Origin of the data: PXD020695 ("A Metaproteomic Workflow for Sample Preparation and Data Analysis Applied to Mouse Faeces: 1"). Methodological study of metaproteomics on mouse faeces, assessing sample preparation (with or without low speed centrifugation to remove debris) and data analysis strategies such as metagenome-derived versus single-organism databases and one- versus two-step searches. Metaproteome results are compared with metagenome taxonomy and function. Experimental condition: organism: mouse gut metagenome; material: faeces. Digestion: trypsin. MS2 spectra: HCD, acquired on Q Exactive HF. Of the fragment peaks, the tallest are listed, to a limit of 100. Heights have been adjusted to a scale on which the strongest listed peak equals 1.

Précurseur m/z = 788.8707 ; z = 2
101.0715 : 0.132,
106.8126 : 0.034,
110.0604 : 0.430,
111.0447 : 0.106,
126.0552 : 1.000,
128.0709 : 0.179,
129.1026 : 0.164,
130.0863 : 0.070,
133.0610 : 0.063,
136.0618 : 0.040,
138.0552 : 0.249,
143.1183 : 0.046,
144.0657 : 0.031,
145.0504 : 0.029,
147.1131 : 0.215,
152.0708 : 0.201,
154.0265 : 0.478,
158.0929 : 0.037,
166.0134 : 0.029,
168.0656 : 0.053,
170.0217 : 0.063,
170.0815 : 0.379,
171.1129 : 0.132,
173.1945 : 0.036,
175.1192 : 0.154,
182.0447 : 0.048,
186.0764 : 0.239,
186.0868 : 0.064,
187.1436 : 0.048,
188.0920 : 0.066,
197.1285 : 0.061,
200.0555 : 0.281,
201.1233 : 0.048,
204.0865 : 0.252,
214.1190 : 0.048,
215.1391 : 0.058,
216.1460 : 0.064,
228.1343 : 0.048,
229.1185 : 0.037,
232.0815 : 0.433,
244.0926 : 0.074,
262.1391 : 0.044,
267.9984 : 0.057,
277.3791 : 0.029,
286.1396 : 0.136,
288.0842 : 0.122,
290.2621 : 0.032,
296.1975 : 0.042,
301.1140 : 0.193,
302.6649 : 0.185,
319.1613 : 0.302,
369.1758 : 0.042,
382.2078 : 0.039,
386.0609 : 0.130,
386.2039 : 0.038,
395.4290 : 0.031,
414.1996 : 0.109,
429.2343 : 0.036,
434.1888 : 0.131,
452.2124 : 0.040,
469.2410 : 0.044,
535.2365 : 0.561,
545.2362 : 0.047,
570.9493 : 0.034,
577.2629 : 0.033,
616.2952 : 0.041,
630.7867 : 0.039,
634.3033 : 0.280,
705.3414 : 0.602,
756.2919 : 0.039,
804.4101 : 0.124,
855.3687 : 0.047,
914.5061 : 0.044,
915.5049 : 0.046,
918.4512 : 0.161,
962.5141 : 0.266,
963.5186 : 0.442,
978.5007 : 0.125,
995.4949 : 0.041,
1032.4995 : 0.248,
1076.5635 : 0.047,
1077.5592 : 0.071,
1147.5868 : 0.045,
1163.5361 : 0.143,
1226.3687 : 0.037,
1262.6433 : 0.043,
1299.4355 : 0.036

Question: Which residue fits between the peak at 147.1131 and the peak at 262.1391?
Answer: Gap of 115.0260 observed, consistent with residue mass 115.0269 for aspartate (D).

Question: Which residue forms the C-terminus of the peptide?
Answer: Lysine, written K.

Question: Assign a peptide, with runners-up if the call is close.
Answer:
  LGDQMNNVAVTDGDK (99%)

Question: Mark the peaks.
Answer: 147.11 (y1); 262.14 (y2); 319.16 (y3); 434.19 (y4); 535.24 (y5); 634.30 (y6); 705.34 (y7); 804.41 (y8); 918.45 (y9); 1032.50 (y10); 1163.54 (y11); 171.11 (b2); 286.14 (b3); 414.20 (b4); 545.24 (b5); 129.10 (y1-H2O); 130.09 (y1-NH3); 616.30 (y6-H2O); 756.29 (b7-NH3); 855.37 (b8-NH3); 143.12 (a2); 386.20 (a4); 288.08 (int(DGD)); 301.11 (int(GDQ)); 101.07 (immonium Q)

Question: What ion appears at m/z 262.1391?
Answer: The peak at m/z 262.1391 comes from y2, that is, the last 2 residues (DK), charge 1+.